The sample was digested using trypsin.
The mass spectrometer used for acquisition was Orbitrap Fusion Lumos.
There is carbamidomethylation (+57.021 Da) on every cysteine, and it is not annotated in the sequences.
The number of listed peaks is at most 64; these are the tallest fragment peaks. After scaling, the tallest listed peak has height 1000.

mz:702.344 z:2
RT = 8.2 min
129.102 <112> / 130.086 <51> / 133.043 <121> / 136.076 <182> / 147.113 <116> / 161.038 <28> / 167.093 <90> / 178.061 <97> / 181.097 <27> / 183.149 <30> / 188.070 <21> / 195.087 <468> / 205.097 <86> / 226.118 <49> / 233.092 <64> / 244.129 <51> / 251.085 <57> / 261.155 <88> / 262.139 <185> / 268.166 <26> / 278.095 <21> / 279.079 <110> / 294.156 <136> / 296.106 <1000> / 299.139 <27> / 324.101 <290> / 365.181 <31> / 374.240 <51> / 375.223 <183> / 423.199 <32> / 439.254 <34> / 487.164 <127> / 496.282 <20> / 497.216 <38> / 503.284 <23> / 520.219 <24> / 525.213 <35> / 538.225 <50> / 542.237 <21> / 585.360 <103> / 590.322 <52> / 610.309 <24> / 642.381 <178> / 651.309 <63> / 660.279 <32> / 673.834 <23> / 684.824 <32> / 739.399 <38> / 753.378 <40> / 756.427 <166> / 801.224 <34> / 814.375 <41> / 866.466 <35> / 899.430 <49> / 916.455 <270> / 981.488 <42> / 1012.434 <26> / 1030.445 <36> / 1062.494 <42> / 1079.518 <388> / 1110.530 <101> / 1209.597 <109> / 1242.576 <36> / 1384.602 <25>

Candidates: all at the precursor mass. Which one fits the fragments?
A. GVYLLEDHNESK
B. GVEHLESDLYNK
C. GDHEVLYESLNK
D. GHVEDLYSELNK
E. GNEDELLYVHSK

Answer D: GHVEDLYSELNK. b and y ions matched to peaks: 2 for A, 5 for B, 11 for C, 17 for D and 2 for E.

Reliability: 0.99
Interpreted peaks: 147.113: y1 +K | 261.155: y2 +N | 374.240: y3 +L | 503.284: y4 +E | 753.378: y6 +YS | 866.466: y7 +L | 981.488: y8 +D | 1110.530: y9 +E | 1209.597: y10 +V | 673.834: y11++ +H | 195.087: b2 +GH | 294.156: b3 +V | 423.199: b4 +E | 538.225: b5 +D | 651.309: b6 +L | 814.375: b7 +Y | 1030.445: b9 +SE | 129.102: y1-H2O | 130.086: y1-NH3 | 244.129: y2-NH3 | 520.219: b5-H2O | 1012.434: b9-H2O | 167.093: a2 | 136.076: imm. Y